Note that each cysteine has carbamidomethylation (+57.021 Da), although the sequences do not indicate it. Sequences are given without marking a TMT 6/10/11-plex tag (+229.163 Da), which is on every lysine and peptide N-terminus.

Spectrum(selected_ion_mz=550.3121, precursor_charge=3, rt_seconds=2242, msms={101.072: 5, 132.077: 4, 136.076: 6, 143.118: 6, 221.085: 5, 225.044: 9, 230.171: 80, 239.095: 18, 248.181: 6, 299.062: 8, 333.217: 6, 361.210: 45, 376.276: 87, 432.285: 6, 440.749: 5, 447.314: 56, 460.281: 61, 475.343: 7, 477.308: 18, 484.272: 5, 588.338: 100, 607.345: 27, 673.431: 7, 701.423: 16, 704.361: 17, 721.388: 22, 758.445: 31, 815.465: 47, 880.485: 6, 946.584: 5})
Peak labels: 588.338 [b3], 376.276 [y1], 230.171 [intact tag], 460.281 [b2], 447.314 [y2], 815.465 [b6], 361.210 [b1], 758.445 [b5], 607.345 [y3], 721.388 [y4], 704.361 [y4-NH3], 701.423 [b4], 673.431 [a4], 333.217 [a1], 432.285 [a2], 101.072 [imm. Q]
Best match: MVQIGGINCAK
Estimated probability: 0.99
Modified residues: only the fixed ones
Formula: C65[13C]8H127N17[15N]2O19S2
Theoretical neutral mass: 1647.9206 Da
Precursor error: -3.7 ppm
Backbone bonds with an ion: 10 of 10
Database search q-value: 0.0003
Protein match: glucuronosyltransferase (ugt1ab, F1R1P2)
Position in protein: 281-291
Taxon: Danio rerio
Observed mass: 1647.914 Da
Specificity: one end was not made by the enzyme

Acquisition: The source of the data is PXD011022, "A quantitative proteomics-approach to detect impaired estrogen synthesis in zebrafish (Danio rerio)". The sample is from Danio rerio. Sample conditions: material: liver; time: 21 days exposure. Proteolytic enzyme: trypsin. Instrument used: Q Exactive.